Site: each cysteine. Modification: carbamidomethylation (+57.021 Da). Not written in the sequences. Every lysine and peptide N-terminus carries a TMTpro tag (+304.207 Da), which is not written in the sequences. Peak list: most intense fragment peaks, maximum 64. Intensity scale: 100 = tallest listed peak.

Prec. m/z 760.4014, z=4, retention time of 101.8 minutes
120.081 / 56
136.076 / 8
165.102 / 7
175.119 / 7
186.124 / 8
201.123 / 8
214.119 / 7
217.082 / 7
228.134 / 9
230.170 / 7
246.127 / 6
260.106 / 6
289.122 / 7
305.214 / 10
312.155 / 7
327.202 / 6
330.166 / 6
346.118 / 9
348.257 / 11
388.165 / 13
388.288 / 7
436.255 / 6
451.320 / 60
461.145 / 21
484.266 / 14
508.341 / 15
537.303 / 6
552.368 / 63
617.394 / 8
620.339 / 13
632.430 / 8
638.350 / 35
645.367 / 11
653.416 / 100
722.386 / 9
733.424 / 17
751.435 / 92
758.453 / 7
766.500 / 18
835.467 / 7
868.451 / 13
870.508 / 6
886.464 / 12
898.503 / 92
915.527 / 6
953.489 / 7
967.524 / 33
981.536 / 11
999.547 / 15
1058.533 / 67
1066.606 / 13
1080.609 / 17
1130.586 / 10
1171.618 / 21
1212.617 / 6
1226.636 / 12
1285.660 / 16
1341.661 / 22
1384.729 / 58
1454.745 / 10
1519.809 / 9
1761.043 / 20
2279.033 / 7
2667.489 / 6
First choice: MTTLFCINVLSEVCGQDITTK - 0.99
Modifications: only the fixed ones; Molecular formula: C119[13C]14H222N28[15N]4O41S3; Calculated mass: 3037.5783 Da; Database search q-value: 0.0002; From protein: Protein phosphatase 2 scaffold subunit A alpha (Ppp2r1a, A0ABK0M661); Protein's organism: Rattus norvegicus; Order taken from the database: L10-S11, E12-V13, G15-D17
Peak assignments: 120.081 (immonium F), 186.124 (internal-NV-CO), 201.123 (internal-LS), 214.119 (internal-NV), 217.082 (internal-SE), 228.134 (internal-IN), 260.106 (internal-VC), 305.214 (intact tag), 312.155 (internal-LSE-H2O), 327.202 (internal-INV), 330.166 (internal-LSE), 346.118 (internal-CGQ), 388.165 (internal-CIN), 436.255 (b1), 451.320 (y1), 461.145 (internal-CGQD), 537.303 (b2), 552.368 (y2), 620.339 (b3-H2O), 638.350 (b3), 653.416 (y3), 733.424 (b4-H2O), 751.435 (b4), 766.500 (y4), 870.508 (a5), 898.503 (b5), 1058.533 (b6), 1066.606 (y7), 1171.618 (b7), 1226.636 (y8), 1285.660 (b8), 1384.729 (b9), 1454.745 (y10)

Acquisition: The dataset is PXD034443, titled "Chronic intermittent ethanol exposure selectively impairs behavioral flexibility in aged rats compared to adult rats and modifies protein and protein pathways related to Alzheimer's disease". Sample: Rattus norvegicus. The sample: material: hippocampus; time: young adult (8 weeks old at start); tmt mix: ethanol gavage and water gavage rats; fraction: 17. The digestion used trypsin. Source instrument: Q Exactive HF.